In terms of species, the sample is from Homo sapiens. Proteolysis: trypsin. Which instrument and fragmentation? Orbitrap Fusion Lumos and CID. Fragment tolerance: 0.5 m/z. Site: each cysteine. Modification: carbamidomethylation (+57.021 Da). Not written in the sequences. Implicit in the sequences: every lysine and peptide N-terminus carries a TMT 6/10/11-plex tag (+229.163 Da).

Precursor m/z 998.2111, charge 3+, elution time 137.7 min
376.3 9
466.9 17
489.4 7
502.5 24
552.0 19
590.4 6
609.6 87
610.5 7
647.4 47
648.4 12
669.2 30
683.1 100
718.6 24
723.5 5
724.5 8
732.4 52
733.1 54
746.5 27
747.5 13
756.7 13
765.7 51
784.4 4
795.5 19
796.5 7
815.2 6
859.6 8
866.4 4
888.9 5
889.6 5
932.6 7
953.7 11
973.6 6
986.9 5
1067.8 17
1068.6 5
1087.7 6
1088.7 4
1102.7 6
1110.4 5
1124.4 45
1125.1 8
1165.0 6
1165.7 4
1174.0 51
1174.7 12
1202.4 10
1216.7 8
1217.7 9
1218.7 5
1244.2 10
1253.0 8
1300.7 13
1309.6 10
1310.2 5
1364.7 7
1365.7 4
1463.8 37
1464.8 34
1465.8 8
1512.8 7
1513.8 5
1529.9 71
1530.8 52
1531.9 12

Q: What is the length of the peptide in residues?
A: Its length is 23 residues.

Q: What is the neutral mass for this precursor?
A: The neutral mass is 2991.611 Da, from (m/z − 1.00728) × 3.

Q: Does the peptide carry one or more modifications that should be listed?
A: No modification to report.

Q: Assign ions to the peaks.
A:
* 376.3 = y1 +K
* 489.4 = y2 +L
* 590.4 = y3 +T
* 647.4 = y4 +G
* 746.5 = y5 +V
* 859.6 = y6 +L
* 973.6 = y7 +N
* 1087.7 = y8 +N
* 1216.7 = y9 +E
* 1529.9 = y12 +PSE
* 765.7 = y12++
* 815.2 = y13++ +V
* 724.5 = b4
* 795.5 = b5 +A
* 932.6 = b6 +H
* 466.9 = b6++
* 502.5 = b7++ +A
* 1102.7 = b8 +V
* 552.0 = b8++
* 1217.7 = b9 +D
* 609.6 = b9++
* 1364.7 = b10 +F
* 683.1 = b10++
* 1463.8 = b11 +V
* 732.4 = b11++
* 953.7 = b15++
* 1067.8 = b17++ +NN
* 1124.4 = b18++ +L
* 1174.0 = b19++ +V
* 1202.4 = b20++ +G
* 1253.0 = b21++ +T
* 1309.6 = b22++ +L
* 1512.8 = y12-NH3
* 756.7 = y12-H2O++
* 723.5 = b11-H2O++
* 648.4 = y4 isotope
* 747.5 = y5 isotope
* 796.5 = b5 isotope
* 1088.7 = y8 isotope
* 1218.7 = b9 isotope
* 1365.7 = b10 isotope
* 1464.8 = b11 isotope
* 1513.8 = y12-NH3 isotope
* 1530.8 = y12 isotope

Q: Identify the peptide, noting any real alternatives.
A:
1. AYLFAHAVDFVPSEENNLVGTLK (0.99)